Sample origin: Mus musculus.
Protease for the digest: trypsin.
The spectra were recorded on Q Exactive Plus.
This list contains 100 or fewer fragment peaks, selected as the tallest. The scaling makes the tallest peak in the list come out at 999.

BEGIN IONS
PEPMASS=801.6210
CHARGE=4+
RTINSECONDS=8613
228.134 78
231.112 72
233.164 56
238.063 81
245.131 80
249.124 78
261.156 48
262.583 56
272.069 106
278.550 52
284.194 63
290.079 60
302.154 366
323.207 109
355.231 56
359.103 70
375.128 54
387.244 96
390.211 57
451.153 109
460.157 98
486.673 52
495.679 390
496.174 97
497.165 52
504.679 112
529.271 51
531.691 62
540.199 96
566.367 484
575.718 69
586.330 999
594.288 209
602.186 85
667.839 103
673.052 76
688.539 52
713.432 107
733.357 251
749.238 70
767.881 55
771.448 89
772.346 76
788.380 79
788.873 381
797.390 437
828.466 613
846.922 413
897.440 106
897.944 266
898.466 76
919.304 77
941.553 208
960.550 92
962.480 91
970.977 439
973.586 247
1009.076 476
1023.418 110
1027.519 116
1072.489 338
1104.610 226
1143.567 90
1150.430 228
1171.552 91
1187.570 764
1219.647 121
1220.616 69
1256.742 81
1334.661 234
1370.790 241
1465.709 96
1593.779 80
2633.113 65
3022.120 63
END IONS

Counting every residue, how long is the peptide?
The peptide is 29 residues long.

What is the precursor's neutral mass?
The m/z less the proton mass (1.00728), all multiplied by 4, is 3202.455 Da.

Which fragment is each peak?
228.134 is int. VQ, 231.112 is int. FT-H2O, 249.124 is int. FT, 272.069 is b2-H2O, 290.079 is b2, 359.103 is b3-H2O, 390.211 is y3, 586.330 is y5, 602.186 is b5-H2O, 667.839 is y12²⁺, 733.357 is y13²⁺, 749.238 is b6, 771.448 is y7, 788.380 is y14-H2O²⁺, 788.873 is y14-NH3²⁺, 797.390 is y14²⁺, 828.466 is y8, 846.922 is y15²⁺, 897.440 is y16²⁺, 919.304 is b8-H2O, 941.553 is y9, 962.480 is y17-NH3²⁺, 970.977 is y17²⁺, 1027.519 is y18²⁺, 1104.610 is y10, 1150.430 is b11, 1219.647 is y11, 1334.661 is y12, 1465.709 is y13, 1593.779 is y14

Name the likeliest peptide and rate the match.
EC(cam)SQDESTAAAIFTVQMDDYLGGKPVQSR, 99%